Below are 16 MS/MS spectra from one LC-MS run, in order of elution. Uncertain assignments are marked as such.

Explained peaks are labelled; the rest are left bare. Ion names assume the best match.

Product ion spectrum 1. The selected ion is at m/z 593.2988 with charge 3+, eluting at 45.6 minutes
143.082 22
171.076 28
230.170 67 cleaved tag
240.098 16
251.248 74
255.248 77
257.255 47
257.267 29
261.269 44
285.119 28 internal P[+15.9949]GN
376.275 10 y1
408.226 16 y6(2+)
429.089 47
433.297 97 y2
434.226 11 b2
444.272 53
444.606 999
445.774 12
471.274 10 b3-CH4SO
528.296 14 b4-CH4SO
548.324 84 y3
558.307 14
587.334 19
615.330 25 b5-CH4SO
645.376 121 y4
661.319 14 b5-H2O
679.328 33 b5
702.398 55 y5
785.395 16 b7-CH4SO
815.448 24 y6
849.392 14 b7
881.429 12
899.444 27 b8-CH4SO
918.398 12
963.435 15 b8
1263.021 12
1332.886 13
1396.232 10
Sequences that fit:
1. [+229.1629]-GM[+15.9949]TGSP[+15.9949]GNP[+15.9949]GPDGK[+229.1629] | 75%
2. other | 25%

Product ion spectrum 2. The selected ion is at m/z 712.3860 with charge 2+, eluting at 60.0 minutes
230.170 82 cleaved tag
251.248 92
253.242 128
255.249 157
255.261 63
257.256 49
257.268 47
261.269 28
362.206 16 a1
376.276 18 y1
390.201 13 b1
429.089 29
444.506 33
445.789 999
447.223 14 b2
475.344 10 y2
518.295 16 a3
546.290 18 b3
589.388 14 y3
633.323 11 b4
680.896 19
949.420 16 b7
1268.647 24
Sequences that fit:
1. [+229.1629]-C[+57.0215]GVSSN[+0.9840]NVK[+229.1629] | 80%
2. other | 20%

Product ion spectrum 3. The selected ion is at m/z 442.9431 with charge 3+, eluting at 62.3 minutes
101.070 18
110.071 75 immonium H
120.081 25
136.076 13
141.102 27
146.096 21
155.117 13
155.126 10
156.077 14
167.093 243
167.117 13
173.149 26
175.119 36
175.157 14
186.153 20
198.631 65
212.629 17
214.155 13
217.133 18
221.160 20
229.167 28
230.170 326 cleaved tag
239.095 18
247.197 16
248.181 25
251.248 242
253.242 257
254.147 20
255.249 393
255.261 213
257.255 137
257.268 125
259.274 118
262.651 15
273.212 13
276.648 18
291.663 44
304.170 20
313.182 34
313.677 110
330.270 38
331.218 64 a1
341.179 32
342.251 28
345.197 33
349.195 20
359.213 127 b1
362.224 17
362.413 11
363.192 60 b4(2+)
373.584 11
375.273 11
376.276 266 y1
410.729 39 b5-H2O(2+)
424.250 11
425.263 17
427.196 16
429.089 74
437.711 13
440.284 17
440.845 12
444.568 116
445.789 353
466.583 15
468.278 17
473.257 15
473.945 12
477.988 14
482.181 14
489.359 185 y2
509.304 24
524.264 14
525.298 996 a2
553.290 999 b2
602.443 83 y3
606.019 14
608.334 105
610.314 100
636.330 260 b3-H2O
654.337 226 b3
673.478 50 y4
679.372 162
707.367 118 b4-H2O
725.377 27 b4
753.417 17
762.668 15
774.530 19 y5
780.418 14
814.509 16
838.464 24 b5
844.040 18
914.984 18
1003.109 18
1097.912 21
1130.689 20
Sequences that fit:
1. [+229.1629]-EH[+57.0215]TALLK[+229.1629] | 75%
2. other | 25%

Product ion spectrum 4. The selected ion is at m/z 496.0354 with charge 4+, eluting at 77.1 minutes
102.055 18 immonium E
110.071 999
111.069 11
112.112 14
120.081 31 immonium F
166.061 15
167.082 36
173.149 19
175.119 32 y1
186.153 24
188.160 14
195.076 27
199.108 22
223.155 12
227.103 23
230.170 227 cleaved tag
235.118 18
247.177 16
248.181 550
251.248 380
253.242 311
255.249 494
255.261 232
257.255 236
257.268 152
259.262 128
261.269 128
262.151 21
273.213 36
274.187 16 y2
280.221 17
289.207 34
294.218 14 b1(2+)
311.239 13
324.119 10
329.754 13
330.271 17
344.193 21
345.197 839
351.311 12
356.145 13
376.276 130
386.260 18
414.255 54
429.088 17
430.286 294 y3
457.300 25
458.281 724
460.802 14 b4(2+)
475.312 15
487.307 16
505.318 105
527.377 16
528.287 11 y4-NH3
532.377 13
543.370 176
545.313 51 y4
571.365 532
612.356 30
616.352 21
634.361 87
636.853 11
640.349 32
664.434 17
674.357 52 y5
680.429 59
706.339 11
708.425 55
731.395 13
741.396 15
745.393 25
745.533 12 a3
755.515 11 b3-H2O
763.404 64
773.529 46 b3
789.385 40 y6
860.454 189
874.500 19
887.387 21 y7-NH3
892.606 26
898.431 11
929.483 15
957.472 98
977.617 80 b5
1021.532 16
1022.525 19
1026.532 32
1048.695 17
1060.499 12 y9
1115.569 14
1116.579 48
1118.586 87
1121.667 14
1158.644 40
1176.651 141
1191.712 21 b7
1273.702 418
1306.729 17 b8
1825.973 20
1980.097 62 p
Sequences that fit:
1. [+229.1629]-K[+229.1629]VSFGVDDEDRVR selected as M+1 | 90%
Matched intensity: 11%

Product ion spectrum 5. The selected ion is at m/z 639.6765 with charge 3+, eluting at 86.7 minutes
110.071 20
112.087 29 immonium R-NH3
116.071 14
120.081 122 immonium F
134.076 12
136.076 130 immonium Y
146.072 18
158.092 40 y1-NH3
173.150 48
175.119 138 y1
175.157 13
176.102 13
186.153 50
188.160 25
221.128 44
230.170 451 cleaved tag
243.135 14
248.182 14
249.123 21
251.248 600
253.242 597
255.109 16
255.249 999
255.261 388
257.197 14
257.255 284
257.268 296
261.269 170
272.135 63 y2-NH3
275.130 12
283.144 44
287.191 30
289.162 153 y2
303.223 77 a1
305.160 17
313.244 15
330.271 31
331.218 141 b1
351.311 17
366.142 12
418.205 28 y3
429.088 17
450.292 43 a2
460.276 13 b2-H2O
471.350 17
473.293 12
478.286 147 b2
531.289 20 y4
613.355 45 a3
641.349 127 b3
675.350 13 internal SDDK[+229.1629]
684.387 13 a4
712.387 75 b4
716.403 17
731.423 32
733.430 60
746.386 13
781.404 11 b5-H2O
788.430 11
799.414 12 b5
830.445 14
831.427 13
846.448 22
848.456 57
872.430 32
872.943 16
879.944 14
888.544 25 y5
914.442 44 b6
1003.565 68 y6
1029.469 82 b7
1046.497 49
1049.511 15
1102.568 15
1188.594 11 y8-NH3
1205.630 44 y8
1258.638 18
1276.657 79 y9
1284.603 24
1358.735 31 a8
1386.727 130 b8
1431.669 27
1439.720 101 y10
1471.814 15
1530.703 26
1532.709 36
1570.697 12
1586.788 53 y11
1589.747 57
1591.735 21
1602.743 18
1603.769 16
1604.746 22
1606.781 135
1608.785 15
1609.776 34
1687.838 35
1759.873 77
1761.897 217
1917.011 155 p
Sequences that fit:
1. [+229.1629]-TFYASDDK[+229.1629]LENR | 99%
Precursor error: +1.6 ppm | Matched intensity: 35%

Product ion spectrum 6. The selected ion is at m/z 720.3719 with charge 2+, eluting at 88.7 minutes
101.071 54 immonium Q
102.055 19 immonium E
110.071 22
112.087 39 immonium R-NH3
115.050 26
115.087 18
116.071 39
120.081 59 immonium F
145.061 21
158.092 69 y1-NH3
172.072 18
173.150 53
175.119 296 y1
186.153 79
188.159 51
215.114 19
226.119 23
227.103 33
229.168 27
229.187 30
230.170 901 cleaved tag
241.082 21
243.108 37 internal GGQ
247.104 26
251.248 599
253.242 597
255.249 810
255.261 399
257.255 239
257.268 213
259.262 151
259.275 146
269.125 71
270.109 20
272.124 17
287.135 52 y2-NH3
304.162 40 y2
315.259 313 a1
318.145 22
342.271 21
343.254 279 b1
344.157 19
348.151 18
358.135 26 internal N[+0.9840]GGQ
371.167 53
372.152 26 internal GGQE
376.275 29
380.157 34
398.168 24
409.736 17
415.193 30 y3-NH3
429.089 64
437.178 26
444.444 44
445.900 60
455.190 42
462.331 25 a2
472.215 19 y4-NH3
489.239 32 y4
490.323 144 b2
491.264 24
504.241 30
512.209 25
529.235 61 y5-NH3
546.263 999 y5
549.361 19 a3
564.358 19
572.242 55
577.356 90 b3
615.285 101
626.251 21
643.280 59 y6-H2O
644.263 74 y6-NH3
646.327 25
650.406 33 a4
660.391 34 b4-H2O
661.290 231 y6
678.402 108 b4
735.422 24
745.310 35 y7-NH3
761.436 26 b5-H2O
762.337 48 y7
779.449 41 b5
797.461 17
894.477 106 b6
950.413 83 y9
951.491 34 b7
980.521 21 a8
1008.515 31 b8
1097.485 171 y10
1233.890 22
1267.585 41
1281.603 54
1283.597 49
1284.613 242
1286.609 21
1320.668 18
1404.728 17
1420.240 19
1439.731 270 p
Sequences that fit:
1. [+229.1629]-IFSTTN[+0.9840]GGQER | 99%
Precursor error: +2.6 ppm | Matched intensity: 50%

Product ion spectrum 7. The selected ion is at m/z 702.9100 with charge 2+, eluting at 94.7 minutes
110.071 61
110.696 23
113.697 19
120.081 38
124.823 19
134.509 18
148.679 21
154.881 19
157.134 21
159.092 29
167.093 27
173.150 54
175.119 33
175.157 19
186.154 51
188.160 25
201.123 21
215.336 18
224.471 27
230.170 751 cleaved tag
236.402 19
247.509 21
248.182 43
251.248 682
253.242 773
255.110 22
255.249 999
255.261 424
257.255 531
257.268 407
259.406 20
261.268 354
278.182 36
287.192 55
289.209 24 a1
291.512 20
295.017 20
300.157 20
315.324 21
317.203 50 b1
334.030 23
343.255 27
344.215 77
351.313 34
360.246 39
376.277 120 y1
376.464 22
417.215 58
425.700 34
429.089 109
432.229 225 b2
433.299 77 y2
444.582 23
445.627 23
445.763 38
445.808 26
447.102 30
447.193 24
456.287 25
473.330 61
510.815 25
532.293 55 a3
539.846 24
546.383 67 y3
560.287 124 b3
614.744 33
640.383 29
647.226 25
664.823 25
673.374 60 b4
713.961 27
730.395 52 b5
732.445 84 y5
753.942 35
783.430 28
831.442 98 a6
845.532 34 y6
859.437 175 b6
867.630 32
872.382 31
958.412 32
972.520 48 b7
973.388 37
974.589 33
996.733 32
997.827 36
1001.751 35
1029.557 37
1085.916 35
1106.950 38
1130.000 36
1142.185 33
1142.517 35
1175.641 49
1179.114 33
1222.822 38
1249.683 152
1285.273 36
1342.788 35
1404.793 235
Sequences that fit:
1. [+229.1629]-SDQLGELGK[+229.1629] | 90%
Precursor error: +2.0 ppm | Matched intensity: 23%

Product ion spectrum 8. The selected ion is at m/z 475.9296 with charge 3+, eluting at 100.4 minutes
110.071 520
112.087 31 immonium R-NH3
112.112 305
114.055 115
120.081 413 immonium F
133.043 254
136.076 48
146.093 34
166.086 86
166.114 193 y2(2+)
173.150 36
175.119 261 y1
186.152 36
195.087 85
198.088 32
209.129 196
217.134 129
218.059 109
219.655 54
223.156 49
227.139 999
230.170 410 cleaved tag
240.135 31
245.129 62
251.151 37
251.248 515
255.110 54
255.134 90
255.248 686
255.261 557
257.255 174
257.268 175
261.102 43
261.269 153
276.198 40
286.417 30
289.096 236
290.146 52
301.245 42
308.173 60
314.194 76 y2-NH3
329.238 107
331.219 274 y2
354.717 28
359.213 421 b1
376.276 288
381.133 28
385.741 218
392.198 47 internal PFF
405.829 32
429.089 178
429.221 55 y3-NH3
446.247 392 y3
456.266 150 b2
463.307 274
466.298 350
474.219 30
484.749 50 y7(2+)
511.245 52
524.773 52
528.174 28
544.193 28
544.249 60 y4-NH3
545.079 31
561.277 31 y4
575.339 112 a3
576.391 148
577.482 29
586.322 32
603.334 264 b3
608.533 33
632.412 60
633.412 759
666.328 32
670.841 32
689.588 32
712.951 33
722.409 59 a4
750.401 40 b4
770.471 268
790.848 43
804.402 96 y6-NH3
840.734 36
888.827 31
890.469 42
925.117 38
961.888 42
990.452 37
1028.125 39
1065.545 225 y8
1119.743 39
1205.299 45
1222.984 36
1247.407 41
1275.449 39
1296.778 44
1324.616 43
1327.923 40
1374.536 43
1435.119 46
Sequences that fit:
1. [+229.1629]-EPFFLDDRR selected as M+2 | 90%
Matched intensity: 27%

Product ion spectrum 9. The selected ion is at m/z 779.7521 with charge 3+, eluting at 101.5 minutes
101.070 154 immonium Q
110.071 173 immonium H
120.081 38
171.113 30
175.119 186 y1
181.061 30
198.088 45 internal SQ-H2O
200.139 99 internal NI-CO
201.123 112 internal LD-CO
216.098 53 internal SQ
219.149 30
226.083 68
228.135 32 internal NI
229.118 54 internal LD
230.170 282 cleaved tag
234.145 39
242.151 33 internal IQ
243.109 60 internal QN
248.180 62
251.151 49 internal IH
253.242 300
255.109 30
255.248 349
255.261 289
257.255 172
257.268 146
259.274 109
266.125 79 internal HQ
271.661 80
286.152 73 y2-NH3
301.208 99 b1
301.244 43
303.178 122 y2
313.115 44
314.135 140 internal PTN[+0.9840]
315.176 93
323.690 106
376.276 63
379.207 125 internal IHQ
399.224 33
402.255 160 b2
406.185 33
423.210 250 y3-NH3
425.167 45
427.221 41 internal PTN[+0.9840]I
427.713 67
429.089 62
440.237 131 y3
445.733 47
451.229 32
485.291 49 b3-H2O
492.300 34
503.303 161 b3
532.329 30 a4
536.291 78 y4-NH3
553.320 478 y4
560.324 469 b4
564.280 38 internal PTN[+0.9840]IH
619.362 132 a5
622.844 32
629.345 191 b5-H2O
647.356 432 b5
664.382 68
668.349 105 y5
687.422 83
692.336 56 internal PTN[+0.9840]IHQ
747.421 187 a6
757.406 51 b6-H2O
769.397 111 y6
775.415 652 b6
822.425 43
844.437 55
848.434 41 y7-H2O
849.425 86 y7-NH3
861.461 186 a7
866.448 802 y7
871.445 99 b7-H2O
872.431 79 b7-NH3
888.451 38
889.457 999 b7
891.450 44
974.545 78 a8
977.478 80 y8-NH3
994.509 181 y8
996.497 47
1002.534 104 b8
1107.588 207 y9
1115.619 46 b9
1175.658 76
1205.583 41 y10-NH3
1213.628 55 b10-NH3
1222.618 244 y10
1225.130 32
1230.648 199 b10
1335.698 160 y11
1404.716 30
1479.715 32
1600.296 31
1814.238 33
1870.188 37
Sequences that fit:
1. [+229.1629]-ATTGSQNILDIQPTN[+0.9840]IHQR | 99%
Precursor error: +2.5 ppm | Matched intensity: 75%

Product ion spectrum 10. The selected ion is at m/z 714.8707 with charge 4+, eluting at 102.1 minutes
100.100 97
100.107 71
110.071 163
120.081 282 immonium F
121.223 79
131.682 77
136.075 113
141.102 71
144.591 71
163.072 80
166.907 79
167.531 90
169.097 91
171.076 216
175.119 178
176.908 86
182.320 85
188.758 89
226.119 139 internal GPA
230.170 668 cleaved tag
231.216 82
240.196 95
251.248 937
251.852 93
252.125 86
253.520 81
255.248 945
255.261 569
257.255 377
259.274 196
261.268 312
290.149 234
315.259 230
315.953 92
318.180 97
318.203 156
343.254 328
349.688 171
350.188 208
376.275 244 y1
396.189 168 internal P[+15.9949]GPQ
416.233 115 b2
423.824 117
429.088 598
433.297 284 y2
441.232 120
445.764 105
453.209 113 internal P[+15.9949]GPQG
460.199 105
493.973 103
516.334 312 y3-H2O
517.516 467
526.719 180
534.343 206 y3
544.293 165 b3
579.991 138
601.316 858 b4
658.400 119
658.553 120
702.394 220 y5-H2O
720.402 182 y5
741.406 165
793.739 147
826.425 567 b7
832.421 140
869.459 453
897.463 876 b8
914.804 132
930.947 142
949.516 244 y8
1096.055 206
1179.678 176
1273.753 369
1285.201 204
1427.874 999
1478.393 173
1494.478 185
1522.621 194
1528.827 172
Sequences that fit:
1. [+229.1629]-GEQGPAGAP[+15.9949]GFQGLP[+15.9949]GPQGATGETGK[+229.1629] | 30%
2. other | 70%

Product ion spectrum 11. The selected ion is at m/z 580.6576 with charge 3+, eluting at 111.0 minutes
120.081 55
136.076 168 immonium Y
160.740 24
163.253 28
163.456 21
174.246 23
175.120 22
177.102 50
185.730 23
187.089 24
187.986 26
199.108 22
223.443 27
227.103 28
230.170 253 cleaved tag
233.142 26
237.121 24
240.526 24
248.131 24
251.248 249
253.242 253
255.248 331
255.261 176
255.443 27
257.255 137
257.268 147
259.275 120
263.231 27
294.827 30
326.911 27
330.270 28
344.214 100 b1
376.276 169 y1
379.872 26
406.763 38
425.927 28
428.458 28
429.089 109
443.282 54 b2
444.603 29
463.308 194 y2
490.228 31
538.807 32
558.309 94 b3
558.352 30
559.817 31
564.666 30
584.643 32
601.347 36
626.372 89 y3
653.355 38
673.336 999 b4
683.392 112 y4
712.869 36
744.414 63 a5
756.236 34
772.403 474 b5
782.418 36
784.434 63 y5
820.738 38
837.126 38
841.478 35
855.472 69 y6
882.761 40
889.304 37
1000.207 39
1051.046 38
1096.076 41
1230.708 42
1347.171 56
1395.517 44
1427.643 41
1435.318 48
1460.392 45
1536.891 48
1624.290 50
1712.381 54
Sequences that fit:
1. [+229.1629]-NVN[+0.9840]DVIATGYSK[+229.1629] | 99%
Precursor error: +0.1 ppm | Matched intensity: 46%

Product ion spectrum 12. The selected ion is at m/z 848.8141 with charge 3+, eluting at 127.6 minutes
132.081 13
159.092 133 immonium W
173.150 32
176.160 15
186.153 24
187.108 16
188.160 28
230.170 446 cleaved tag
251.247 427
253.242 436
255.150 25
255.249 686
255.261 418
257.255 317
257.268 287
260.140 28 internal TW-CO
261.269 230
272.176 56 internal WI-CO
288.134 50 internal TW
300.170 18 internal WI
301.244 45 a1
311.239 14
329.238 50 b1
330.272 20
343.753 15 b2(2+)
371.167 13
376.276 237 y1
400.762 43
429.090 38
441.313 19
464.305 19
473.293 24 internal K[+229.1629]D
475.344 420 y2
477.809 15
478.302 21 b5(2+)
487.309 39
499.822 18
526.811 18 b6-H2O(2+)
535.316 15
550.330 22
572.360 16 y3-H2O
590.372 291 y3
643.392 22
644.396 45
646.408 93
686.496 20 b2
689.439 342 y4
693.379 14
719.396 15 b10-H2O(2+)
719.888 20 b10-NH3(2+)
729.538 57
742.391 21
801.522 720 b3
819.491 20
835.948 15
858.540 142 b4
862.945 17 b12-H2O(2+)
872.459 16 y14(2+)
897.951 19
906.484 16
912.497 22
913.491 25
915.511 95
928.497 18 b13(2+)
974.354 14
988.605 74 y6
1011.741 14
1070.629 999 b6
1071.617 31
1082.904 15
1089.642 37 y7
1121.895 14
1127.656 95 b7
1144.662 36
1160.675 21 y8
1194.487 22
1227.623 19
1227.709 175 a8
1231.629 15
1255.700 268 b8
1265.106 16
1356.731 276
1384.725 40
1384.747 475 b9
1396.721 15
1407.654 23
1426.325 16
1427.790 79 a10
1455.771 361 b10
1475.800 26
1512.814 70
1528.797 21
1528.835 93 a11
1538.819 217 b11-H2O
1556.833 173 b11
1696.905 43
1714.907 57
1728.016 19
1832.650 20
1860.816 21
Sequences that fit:
1. [+229.1629]-VK[+229.1629]DGPN[+0.9840]GQEATWIVDVK[+229.1629] | 95%
Precursor error: +0.0 ppm | Matched intensity: 58%

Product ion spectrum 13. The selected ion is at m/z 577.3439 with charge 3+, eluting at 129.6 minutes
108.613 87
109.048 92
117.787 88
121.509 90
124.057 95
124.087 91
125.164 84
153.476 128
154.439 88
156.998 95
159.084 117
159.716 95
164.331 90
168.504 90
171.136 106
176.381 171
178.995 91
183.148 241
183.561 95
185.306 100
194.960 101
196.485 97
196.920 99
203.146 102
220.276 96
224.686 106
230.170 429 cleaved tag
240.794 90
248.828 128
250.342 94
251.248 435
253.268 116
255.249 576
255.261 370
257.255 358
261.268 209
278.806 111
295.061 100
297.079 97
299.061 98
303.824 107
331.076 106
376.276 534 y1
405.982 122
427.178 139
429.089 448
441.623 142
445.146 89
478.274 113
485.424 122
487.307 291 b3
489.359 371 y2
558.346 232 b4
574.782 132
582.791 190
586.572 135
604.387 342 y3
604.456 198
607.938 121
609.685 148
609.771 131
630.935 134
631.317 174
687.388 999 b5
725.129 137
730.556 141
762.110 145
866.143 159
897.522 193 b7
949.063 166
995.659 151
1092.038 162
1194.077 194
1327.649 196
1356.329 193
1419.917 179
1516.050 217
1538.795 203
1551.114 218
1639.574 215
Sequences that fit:
1. [+229.1629]-SLGAEPLEVDIK[+229.1629] selected as M+1 | 99%
Matched intensity: 24%

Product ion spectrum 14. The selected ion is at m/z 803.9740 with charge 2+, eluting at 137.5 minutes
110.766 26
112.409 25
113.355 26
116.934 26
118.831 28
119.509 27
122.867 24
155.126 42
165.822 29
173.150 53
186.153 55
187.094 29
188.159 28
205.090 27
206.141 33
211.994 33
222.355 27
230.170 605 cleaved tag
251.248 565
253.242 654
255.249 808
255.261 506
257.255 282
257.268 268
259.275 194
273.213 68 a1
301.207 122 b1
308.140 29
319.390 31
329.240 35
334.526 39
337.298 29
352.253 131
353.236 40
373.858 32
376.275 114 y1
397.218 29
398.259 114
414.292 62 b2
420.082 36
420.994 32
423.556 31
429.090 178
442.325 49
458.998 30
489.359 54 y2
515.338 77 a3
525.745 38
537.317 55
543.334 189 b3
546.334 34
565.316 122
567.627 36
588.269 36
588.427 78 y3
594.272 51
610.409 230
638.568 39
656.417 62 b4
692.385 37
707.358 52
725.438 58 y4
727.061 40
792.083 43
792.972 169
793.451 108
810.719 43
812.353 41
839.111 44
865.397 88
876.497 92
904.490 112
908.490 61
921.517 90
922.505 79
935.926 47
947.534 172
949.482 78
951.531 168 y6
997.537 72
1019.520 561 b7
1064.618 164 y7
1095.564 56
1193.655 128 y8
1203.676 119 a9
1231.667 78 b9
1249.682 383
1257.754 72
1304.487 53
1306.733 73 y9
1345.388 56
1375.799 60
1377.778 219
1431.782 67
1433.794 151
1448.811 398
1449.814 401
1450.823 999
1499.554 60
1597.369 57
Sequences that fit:
1. [+229.1629]-ALELPEDVIK[+229.1629] with a sodium ion in place of a proton (+21.982 Da) (unlocalised) | 90%

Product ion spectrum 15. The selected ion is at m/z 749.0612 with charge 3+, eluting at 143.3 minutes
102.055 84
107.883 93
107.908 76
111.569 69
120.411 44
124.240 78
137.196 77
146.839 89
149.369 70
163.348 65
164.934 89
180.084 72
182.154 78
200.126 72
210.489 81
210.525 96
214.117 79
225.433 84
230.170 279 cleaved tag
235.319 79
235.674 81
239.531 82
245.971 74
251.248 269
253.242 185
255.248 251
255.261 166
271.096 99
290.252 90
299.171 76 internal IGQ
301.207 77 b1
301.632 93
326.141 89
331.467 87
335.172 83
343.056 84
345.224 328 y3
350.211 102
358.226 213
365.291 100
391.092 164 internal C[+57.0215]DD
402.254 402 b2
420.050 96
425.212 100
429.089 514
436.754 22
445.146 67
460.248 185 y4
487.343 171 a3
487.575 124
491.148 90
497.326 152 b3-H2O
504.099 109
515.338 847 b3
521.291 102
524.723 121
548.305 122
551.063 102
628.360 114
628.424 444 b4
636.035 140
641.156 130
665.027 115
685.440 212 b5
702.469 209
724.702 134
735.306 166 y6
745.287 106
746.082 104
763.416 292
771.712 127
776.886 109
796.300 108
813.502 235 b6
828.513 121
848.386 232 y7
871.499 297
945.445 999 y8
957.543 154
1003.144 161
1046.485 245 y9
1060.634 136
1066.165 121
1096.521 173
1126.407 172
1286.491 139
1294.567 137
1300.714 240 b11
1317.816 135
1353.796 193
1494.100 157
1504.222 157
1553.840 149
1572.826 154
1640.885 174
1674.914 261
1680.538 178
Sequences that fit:
1. [+229.1629]-ATLIGQLN[+0.9840]GTTPIC[+57.0215]DDIGR | 90%
Precursor error: -0.2 ppm | Matched intensity: 35%

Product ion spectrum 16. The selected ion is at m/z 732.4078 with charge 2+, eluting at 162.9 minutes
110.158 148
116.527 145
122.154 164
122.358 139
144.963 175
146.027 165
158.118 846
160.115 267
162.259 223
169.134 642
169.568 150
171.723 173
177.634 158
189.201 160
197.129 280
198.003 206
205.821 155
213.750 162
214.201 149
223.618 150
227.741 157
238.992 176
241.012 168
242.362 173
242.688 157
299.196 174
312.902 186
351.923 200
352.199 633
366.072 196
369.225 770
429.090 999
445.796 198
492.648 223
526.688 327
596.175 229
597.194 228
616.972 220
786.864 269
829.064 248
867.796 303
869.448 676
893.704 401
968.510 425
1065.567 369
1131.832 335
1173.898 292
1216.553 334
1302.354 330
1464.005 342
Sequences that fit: unidentified

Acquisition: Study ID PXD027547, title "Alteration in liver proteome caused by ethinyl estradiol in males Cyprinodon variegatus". Species: Cyprinodon variegatus. Experimental condition: run type: fraction series; material: liver; sex: male; TMT mix: 5 ethinyl estradiol 100 ng/L pools and 5 solvent control (DMSO) pools; time: 7 days exposure. Proteins were cut into peptides with trypsin. The data come from LTQ Orbitrap Elite.